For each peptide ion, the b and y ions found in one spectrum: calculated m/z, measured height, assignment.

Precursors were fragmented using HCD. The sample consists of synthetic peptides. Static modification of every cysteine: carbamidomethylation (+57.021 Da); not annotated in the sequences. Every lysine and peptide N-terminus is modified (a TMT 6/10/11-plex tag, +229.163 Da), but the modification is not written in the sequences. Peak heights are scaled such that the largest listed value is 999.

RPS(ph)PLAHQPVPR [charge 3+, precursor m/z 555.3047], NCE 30
175.119 599 y(1)
272.172 440 y(2)
325.665 500 b(3)++
367.209 280 y(6)++
386.271 280 b(1)
402.727 170 y(7)++
430.733 619 b(5)++
459.269 180 y(8)++
466.252 659 b(6)++
468.293 999 y(4)
507.796 959 y(9)++
534.781 410 b(7)++
596.352 480 y(5)
598.811 609 b(8)++
696.871 240 b(10)++
733.410 619 y(6)
745.398 90 b(11)++
804.448 400 y(7)
1014.584 679 y(9)

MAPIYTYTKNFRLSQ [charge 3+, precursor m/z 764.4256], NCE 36
147.076 190 y(1)
234.108 150 y(2)
347.193 20 y(3)
361.211 769 b(1)
432.248 999 b(2)
503.294 60 y(4)
529.301 80 b(3)
561.335 60 y(7)++
611.859 80 y(8)++
642.385 480 b(4)
650.362 80 y(5)
693.391 90 y(9)++
743.914 100 y(10)++
805.448 210 b(5)
821.457 120 b(10)++
825.446 210 y(11)++
881.988 60 y(12)++
894.992 90 b(11)++
906.496 130 b(6)
930.514 699 y(13)++
966.033 380 y(14)++
973.042 30 b(12)++
1069.559 360 b(7)
1121.663 60 y(7)
1222.711 70 y(8)
1385.774 90 y(9)
1486.822 80 y(10)
1649.885 50 y(11)

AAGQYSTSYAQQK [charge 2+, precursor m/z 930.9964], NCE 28
301.207 863 b(1)
372.244 694 b(2)
376.276 999 y(1)
429.266 322 b(3)
504.334 660 y(2)
557.324 830 b(4)
632.393 559 y(3)
703.430 508 y(4)
720.388 542 b(5)
807.420 271 b(6)
866.493 356 y(5)
953.525 305 y(6)
995.500 152 b(8)
1054.573 271 y(7)
1141.605 322 y(8)
1158.563 119 b(9)
1229.600 152 b(10)
1304.668 220 y(9)
1357.659 119 b(11)
1560.786 119 y(12)

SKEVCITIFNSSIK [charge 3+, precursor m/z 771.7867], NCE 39
317.202 30 b(1)
337.734 20 b(2)++
376.276 699 y(1)
402.255 330 b(3)++
451.789 230 b(4)++
489.360 270 y(2)
531.805 999 b(5)++
576.392 330 y(3)
588.347 539 b(6)++
638.870 899 b(7)++
663.424 280 y(4)
674.460 20 b(2)
695.412 190 b(8)++
768.947 60 b(9)++
777.467 270 y(5)
803.503 60 b(3)
825.968 30 b(10)++
902.571 40 b(4)
924.535 250 y(6)
1037.619 60 y(7)
1062.602 70 b(5)
1138.667 60 y(8)
1175.686 40 b(6)
1276.734 30 b(7)
1389.818 10 b(8)

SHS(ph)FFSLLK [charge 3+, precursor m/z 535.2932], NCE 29
227.634 10 b(2)++
245.184 20 y(2)++
301.726 10 y(3)++
311.133 90 b(3)++
345.242 10 y(4)++
376.276 689 y(1)
384.668 200 b(4)++
454.261 60 b(2)
458.202 210 b(5)++
489.360 999 y(2)
501.718 200 b(6)++
558.260 40 b(7)++
602.444 340 y(3)
614.802 20 b(8)++
689.476 509 y(4)
836.544 90 y(5)
915.396 20 b(5)

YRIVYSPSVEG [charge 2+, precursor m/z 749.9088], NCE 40
205.082 118 y(2)
304.150 71 y(3)
393.234 141 b(1)
462.779 235 b(5)++
488.235 94 y(5)
506.295 482 b(6)++
549.335 294 b(2)
554.821 306 b(7)++
598.337 999 b(8)++
647.871 94 b(9)++
662.419 118 b(3)
712.393 35 b(10)++
761.487 176 b(4)
924.550 176 b(5)
1011.582 223 b(6)
1195.667 212 b(8)

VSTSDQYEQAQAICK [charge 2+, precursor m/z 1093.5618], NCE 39
329.239 819 b(1)
376.276 609 y(1)
416.271 390 b(2)
517.318 220 b(3)
536.306 999 y(2)
604.350 130 b(4)
649.390 370 y(3)
719.377 899 b(5)
720.428 390 y(4)
847.436 380 b(6)
848.486 230 y(5)
919.523 200 y(6)
1010.499 170 b(7)
1047.582 100 y(7)
1139.542 210 b(8)
1176.624 70 y(8)
1267.600 140 b(9)
1338.637 90 b(10)
1339.688 60 y(9)
1466.696 50 b(11)
1467.746 60 y(10)
1537.733 30 b(12)

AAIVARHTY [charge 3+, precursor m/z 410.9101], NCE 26
182.081 290 y(1)
283.129 240 y(2)
301.207 70 b(1)
324.167 20 y(5)++
372.244 669 b(2)
373.701 100 y(6)++
406.271 599 b(6)++
420.188 30 y(3)
474.801 999 b(7)++
485.328 929 b(3)
525.325 250 b(8)++
576.289 120 y(4)
584.397 110 b(4)
647.326 729 y(5)
655.434 30 b(5)
746.394 340 y(6)
811.535 60 b(6)

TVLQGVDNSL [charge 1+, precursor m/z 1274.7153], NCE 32
331.218 490 b(1)
430.286 949 b(2)
543.370 969 b(3)
671.429 999 b(4)
728.450 709 b(5)
732.352 40 y(7)
827.519 430 b(6)
845.436 30 y(8)
942.546 699 b(7)
1056.589 300 b(8)
1143.621 200 b(9)

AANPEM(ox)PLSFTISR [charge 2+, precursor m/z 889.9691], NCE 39
175.119 333 y(1)
262.151 80 y(2)
301.207 693 b(1)
372.244 626 b(2)
375.235 67 y(3)
460.764 13 y(8)++
476.283 67 y(4)
486.287 999 b(3)
583.340 67 b(4)
623.351 80 y(5)
710.383 80 y(6)
712.383 386 b(5)
859.418 93 b(6)
920.520 306 y(8)
1067.555 13 y(9)
1293.651 27 y(11)

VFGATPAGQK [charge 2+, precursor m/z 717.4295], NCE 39
329.239 999 b(1)
365.226 20 y(5)++
376.276 470 y(1)
476.307 280 b(2)
504.334 140 y(2)
533.328 350 b(3)
561.356 340 y(3)
604.366 420 b(4)
632.393 90 y(4)
705.413 330 b(5)
729.446 779 y(5)
830.493 120 y(6)
873.503 40 b(7)
901.530 40 y(7)
930.525 20 b(8)
958.552 100 y(8)
1058.583 20 b(9)
1105.620 120 y(9)

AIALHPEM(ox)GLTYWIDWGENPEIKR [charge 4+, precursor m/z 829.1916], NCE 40
175.119 130 y(1)
301.207 160 b(1)
323.234 30 y(3)++
368.239 170 b(5)++
414.291 230 b(2)
416.766 20 b(6)++
436.282 70 y(5)++
453.252 10 y(9)+++
481.287 130 b(7)++
485.328 799 b(3)
493.303 90 y(6)++
532.377 40 y(2)
554.805 30 b(8)++
557.825 20 y(7)++
583.315 60 b(9)++
586.335 60 y(8)++
598.413 999 b(4)
639.858 40 b(10)++
645.461 60 y(3)
679.375 400 y(9)++
690.381 20 b(11)++
735.471 350 b(5)
736.888 120 y(10)++
771.913 10 b(12)++
793.430 130 y(11)++
871.556 150 y(5)
886.470 140 y(12)++
961.567 20 b(7)
968.002 80 y(13)++
985.599 80 y(6)
1018.526 80 y(14)++
1103.578 30 y(16)++
1114.642 30 y(7)
1165.624 20 b(9)
1171.663 170 y(8)
1357.743 120 y(9)
1472.770 120 y(10)
1585.854 50 y(11)
1771.933 20 y(12)

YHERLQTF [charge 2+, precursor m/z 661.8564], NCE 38
166.086 444 y(1)
267.134 333 y(2)
393.234 888 b(1)
408.222 999 b(4)++
464.764 444 b(5)++
465.743 222 y(7)++
528.793 777 b(6)++
530.292 666 b(2)
579.317 333 b(7)++
659.335 555 b(3)
664.378 777 y(5)
793.420 222 y(6)
930.479 888 y(7)